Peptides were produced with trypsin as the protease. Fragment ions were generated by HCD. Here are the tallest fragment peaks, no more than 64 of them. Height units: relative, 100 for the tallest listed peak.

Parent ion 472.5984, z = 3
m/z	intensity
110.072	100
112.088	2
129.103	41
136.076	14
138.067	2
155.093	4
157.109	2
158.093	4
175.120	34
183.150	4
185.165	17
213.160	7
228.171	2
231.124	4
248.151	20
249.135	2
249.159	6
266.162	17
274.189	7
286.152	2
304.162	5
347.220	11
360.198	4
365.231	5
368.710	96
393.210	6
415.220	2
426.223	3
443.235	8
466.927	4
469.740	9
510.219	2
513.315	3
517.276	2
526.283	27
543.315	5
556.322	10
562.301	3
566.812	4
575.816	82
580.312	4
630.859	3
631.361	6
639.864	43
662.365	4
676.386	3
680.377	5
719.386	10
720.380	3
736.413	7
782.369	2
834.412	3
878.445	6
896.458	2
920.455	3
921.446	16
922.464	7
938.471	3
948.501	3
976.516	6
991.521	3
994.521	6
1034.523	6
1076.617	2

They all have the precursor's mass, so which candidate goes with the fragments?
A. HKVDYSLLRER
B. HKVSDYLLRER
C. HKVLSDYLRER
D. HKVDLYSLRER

C (HKVLSDYLRER). Matches among the b and y ions: 7 for A, 7 for B, 13 for C and 7 for D.

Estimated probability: 0.99
Peak assignments: y1 (175.120); y2 (304.162); y5 (736.413); y5^2 (368.710); y6^2 (426.223); y7 (938.471); y7^2 (469.740); y8^2 (526.283); y9^2 (575.816); y10^2 (639.864); b2 (266.162); b3 (365.231); b6 (680.377); y1-H2O (157.109); y1-NH3 (158.093); y2-H2O (286.152); y3-NH3 (443.235); y4-NH3 (556.322); y5-NH3 (719.386); y5-NH3^2 (360.198); y6-NH3 (834.412); y7-H2O (920.455); y7-NH3 (921.446); y8-NH3 (1034.523); y8-H2O^2 (517.276); y9-H2O^2 (566.812); y10-H2O^2 (630.859); b2-H2O (248.151); b2-NH3 (249.135); b3-H2O (347.220); b6-H2O (662.365); precursor-NH3^3 (466.927); internal VL-CO (185.165); internal VL (213.160); internal KV (228.171); internal VLSD (415.220); internal YLRE (562.301); imm H (110.072); imm R-NH3 (112.088); imm Y (136.076)